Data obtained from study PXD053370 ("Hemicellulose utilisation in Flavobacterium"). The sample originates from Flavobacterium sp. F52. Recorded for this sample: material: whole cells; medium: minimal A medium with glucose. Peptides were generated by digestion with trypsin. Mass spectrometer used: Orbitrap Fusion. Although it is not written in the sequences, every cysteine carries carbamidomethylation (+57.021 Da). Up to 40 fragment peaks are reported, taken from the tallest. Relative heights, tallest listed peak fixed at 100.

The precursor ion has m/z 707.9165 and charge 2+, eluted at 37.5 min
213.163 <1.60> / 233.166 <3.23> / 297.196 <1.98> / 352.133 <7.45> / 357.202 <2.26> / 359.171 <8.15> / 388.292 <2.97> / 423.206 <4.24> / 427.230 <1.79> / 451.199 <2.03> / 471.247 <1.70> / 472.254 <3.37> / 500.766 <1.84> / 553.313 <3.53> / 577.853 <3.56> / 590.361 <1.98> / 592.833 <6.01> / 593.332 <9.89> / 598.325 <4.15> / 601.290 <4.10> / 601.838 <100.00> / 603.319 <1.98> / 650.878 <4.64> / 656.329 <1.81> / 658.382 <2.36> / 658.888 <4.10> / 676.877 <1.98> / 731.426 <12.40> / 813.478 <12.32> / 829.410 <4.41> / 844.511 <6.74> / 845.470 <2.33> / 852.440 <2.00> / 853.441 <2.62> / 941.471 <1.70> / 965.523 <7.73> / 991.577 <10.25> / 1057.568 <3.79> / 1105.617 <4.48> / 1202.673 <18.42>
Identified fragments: {"731.426": "y6", "844.511": "y7", "991.577": "y8", "1105.617": "y9", "553.313": "y9^2+", "1202.673": "y10", "601.838": "y10^2+", "658.382": "y11^2+", "592.833": "y10-H2O^2+", "593.332": "y10-NH3^2+", "359.171": "internal PNF", "472.254": "internal IPNF"}
Candidate peptides: {"VIPNFIELDKVK": "confident"}
Error: -3.3 ppm
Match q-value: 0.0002
Observed mass: 1413.818 Da
Further peaks fit a co-eluting peptide: YGMVIDFSDLKK [z=2] - b3 352.133, y3 388.292, b4 451.199, y7 852.440, y8 965.523